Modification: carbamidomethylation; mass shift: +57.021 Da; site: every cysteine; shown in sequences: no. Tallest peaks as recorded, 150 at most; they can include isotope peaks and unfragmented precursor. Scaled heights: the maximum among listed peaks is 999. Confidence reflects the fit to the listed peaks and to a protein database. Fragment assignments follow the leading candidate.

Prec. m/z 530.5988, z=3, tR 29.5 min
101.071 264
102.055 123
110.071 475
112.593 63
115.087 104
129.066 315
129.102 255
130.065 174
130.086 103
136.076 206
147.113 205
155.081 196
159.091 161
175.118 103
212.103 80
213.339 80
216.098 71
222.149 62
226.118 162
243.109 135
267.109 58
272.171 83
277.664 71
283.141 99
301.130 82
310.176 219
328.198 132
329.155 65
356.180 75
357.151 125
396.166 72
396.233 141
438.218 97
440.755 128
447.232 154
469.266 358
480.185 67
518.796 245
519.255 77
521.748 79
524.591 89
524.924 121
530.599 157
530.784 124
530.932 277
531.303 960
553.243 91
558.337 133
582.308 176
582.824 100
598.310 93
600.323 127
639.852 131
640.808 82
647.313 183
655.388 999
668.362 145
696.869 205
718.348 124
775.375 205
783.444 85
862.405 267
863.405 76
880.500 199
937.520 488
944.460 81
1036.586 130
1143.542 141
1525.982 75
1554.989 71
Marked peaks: 101.07 immonium Q; 102.06 immonium E; 110.07 immonium H; 129.10 y1-18; 130.09 y1-17; 136.08 immonium Y; 147.11 y1; 159.09 immonium W; 216.10 internal-SGA; 310.18 y2; 356.18 b5-17(2+); 447.23 y3; 524.59 parent-18(3+); 524.92 parent-17(3+); 530.60 parent(3+); 530.93 parent(3+) 13C; 582.31 b4-18; 600.32 b4; 640.81 b11(2+); 647.31 y5; 718.35 y6; 775.38 y7; 862.41 y8; 863.41 y8 13C; 1143.54 b10
Peptide call: RKWEQSGAAEHYK
Confidence in the match: almost certain
Monoisotopic mass: 1588.7746 Da; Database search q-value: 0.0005; Protein match: H-2 class I histocompatibility antigen, D-B alpha chain (H2-D1, P01899); Location: 169-181; Organism: Mus musculus; Precursor neutral mass: 1588.775 Da

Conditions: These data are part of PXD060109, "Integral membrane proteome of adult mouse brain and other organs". The sample was taken from Mus musculus. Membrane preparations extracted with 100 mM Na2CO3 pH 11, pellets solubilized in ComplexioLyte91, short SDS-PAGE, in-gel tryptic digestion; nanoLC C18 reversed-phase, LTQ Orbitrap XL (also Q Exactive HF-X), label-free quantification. Peptides were produced with trypsin as the protease.